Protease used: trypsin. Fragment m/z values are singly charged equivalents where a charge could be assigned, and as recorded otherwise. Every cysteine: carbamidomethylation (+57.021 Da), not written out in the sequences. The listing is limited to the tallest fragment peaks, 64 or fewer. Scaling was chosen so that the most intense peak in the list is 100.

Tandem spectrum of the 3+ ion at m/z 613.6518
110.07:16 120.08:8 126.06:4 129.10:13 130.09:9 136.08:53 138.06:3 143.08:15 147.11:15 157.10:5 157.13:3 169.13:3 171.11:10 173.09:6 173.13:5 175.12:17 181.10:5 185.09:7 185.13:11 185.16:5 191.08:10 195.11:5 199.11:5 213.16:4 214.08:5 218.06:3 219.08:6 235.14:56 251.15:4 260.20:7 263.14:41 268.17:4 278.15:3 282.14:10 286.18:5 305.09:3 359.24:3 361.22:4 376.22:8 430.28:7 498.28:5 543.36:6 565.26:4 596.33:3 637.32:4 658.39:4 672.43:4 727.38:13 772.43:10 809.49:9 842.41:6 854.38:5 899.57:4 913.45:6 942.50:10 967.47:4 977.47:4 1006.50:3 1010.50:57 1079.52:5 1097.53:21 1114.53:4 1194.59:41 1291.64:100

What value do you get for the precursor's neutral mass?
Mass (neutral) 1837.934 Da, computed as (m/z − 1.00728) × 3.

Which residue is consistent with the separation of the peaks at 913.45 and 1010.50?
The residue matching the gap of 97.05 is proline (P), residue mass 97.05.

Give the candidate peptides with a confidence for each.
YVLATPPSPADTQHSVR, probability 0.99

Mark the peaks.
- y(1)+, 175.12
- y(3)+, 361.22
- y(4)+, 498.28
- y(6)+, 727.38
- y(7)+, 842.41
- y(8)+, 913.45
- y(9)+, 1010.50
- y(10)+, 1097.53
- y(11)+, 1194.59
- y(12)+, 1291.64
- b(2)+, 263.14
- b(3)+, 376.22
- y(10)-H2O+, 1079.52
- y(12)-H2O++, 637.32
- a(2)+, 235.14
- int(PS-CO), 157.10
- int(LA-CO), 157.13
- int(TP-CO), 171.11
- int(AT), 173.09
- int(TP-H2O), 181.10
- int(PS), 185.09
- int(LA), 185.13
- int(VL-CO), 185.16
- int(PP), 195.11
- int(TP), 199.11
- int(VL), 213.16
- int(LAT-H2O), 268.17
- int(PPS), 282.14
- int(LAT), 286.18
- int(PPSPAD), 565.26
- Imm-H, 110.07
- Imm-Y, 136.08

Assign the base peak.
Ion y(12)+ is the peak at m/z 1291.64: the last 12 residues (PPSPADTQHSVR), charge 1+.

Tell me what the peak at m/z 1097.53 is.
Peak m/z 1097.53 -> y(10)+: the last 10 residues (SPADTQHSVR), charge 1+.